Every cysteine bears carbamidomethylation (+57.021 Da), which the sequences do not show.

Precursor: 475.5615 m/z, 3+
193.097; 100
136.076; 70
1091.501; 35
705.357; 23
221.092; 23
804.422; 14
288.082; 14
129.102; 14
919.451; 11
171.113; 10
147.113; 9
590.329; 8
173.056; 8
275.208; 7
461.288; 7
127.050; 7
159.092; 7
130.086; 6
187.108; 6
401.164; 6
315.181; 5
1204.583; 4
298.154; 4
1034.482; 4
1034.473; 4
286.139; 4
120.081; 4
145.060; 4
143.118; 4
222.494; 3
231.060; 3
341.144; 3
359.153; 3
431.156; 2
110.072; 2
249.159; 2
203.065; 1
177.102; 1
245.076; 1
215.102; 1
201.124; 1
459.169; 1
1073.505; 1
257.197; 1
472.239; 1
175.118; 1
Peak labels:
193.097 a2
136.076 imm. Y
1091.501 y9
705.357 y5
221.092 b2
804.422 y6
288.082 int GDD
129.102 y1-H2O
919.451 y7
171.113 int LG
147.113 y1
590.329 y4
173.056 int GD
275.208 y2
461.288 y3
159.092 imm. W
130.086 y1-NH3
187.108 int DV-CO
401.164 int LGDD
315.181 int WK
1204.583 y10
1034.482 y8
286.139 int LGD
145.060 int GD-CO
143.118 int LG-CO
231.060 int DD
431.156 int DEW
203.065 int DD-CO
245.076 int DE
215.102 int DV
459.169 int DVDE
257.197 y2-H2O
Call: GYLGDDVDEWKK
Confidence: very strong
Modified residues: none | Formula: C64H93N15O22 | Calculated mass: 1423.6620 Da | Precursor mass error: +0.5 ppm | Explained intensity: 92% | Backbone bonds with an ion: 10 of 11

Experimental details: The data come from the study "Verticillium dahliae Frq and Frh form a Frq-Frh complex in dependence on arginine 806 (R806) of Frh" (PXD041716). Sample: Verticillium dahliae JR2. Sample conditions: strain: JR2; material: mycelium; medium: simulated xylem medium; time: 2 days; extract: GFP pull-down eluate. Digestion of the proteins employed trypsin. Instrument used: Q Exactive HF. Fragment m/z values are singly charged equivalents where a charge could be assigned, and as recorded otherwise.